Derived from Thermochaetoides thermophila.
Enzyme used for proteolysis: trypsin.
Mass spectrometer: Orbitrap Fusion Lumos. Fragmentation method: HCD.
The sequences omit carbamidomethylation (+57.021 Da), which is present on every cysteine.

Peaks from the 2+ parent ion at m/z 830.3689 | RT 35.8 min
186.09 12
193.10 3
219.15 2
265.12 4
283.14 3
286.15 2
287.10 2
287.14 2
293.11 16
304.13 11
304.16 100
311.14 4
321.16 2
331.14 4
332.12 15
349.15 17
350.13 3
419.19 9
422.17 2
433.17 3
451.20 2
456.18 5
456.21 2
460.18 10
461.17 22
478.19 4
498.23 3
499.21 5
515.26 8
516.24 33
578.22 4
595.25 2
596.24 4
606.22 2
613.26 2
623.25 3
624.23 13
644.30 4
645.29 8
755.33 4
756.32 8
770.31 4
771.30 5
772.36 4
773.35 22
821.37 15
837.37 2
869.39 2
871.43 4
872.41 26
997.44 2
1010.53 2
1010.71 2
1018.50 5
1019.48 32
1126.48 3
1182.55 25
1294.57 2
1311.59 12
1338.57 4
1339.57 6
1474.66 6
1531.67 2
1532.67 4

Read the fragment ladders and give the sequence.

The precursor appears at m/z 830.3689 with charge 2+; its neutral mass is 1658.723 Da.

y series from the C-terminal end, starting value H2O + H+ (19.018):
y2 304.16: +285.14 = a gap, perhaps E + R, or V + W
y3 419.19: +115.03 = maybe D
y4 516.24: +97.05 = P
y5 645.29: +129.05 = E
y6 773.35: +128.06 = Q
y7 872.41: +99.06 = V
y8 1019.48: +147.07 = F
y9 1182.55: +163.07 = Y
y10 1311.59: +129.04 = E
y11 1474.66: +163.07 = Y
y12 1531.67: +57.01 = G
MH+ exceeds the last y ion by 128.06, corresponding to Q

b-ion ladder, read starting at the N-terminus, from a single proton (1.007):
b2 186.09: +185.08 = a gap, perhaps A + N, or G + Q
b3 349.15: +163.06 = Y
b4 478.19: +129.04 = E

Putting the steps together: QGYEYFVQEP[115.03 Da][285.14 Da]. This is not a full sequence.

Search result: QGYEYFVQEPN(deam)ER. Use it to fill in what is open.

The gap of 115.03 is N(deam), calculated 115.027.
The gap of 285.14 is ER, calculated 285.144.
Whole peptide: calculated 1658.721 Da, measured 1658.723.

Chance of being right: 99%
Ion assignments: b2+ 186.09 | internal-YE-CO 265.12 | internal-YF-CO 283.14 | y2-H2O+ 286.15 | y2-NH3+ 287.14 | internal-YE 293.11 | y2+ 304.16 | internal-YF 311.14 | a3+ 321.16 | b3-H2O+ 331.14 | b3-NH3+ 332.12 | b3+ 349.15 | internal-GYE 350.13 | y3+ 419.19 | internal-YEY 456.18 | b4-H2O+ 460.18 | b4-NH3+ 461.17 | b4+ 478.19 | y4-H2O+ 498.23 | y4-NH3+ 499.21 | y4+ 516.24 | b5-H2O+ 623.25 | b5-NH3+ 624.23 | y5+ 645.29 | y6-H2O+ 755.33 | y6-NH3+ 756.32 | b6-H2O+ 770.31 | b6-NH3+ 771.30 | y6+ 773.35 | precursor-H2O++ 821.37 | b7-H2O+ 869.39 | y7+ 872.41 | b8-H2O+ 997.44 | y8+ 1019.48 | b9-H2O+ 1126.48 | y9+ 1182.55 | y10-NH3+ 1294.57 | y10+ 1311.59 | b11-H2O+ 1338.57 | b11-NH3+ 1339.57 | y11+ 1474.66 | y12+ 1531.67